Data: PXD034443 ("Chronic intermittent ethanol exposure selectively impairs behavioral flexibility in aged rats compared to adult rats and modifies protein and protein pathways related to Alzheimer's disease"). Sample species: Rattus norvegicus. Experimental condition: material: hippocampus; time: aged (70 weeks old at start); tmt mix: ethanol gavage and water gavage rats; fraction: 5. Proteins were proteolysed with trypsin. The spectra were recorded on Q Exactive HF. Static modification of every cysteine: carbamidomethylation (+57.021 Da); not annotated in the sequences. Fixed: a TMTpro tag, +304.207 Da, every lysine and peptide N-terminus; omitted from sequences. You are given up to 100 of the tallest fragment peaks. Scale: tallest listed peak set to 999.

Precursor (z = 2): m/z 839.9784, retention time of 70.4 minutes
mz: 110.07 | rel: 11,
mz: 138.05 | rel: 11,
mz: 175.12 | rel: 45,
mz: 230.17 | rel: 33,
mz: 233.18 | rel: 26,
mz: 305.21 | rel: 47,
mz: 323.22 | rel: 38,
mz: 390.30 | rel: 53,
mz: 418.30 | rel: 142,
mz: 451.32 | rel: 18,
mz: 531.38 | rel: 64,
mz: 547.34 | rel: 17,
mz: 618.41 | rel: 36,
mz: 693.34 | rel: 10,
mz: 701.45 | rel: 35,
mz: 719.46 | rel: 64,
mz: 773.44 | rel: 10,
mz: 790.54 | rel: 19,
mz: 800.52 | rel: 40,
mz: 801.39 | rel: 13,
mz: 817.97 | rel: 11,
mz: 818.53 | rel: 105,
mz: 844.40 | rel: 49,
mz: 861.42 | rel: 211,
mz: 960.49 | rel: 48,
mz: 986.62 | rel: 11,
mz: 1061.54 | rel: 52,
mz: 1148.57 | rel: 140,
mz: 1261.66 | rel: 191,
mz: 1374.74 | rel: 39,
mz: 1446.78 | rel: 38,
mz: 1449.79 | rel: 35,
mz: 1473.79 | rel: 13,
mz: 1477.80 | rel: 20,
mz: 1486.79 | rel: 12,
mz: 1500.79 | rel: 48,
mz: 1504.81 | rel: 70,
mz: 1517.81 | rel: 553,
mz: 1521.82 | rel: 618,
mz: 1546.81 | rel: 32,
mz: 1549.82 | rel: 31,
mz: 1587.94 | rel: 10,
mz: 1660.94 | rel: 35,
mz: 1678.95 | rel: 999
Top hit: LLSTVPAASSCLR (very high)
Modifications: only the fixed ones | Elemental formula: C66[13C]7H128N18[15N]2O22S | Calculated monoisotopic mass: 1677.9408 Da | Error: +0.8 ppm | Intensity explained: 58% | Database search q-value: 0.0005 | Measured neutral mass: 1677.942 Da | Stretches of unproven order: P6-A7, A8-L12
Fragment ions:
y1	175.12
tag ion	305.21
a1	390.30
b1	418.30
b2	531.38
b3	618.41
y6	693.34
b4-H2O	701.45
b4	719.46
a5	790.54
b5-H2O	800.52
b5	818.53
y8-NH3	844.40
y8	861.42
y9	960.49
b7	986.62
y10	1061.54
y11	1148.57
y12	1261.66
parent	1678.95